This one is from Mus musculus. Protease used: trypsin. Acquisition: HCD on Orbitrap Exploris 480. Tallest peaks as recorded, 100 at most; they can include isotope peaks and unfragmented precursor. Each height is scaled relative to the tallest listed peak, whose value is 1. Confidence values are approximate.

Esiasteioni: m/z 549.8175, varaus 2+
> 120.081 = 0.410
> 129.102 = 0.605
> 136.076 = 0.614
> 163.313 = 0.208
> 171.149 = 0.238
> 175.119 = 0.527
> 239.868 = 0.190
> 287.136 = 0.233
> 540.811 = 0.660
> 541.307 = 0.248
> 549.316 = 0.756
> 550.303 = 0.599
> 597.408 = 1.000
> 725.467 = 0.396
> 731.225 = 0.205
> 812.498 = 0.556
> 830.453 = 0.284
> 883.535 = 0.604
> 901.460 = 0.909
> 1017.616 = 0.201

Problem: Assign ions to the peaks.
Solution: y1+ +R (175.119); y5+ (597.408); y7+ +GA (725.467); y8+ +S (812.498); y9+ +A (883.535); b3+ +QSA (287.136); parent-H2O++ (540.811)

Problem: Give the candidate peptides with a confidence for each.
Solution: QSASGAPVLLR 0.99

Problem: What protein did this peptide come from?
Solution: Persulfide dioxygenase ETHE1, mitochondrial (Ethe1, Q9DCM0), residues 16 to 26.

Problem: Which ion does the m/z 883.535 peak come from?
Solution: The peak at m/z 883.535 is the ion y9+, which here means the last 9 residues (ASGAPVLLR), charge 1+.

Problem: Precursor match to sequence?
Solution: A theoretical m/z of 549.8169 puts the error at +1.0 ppm.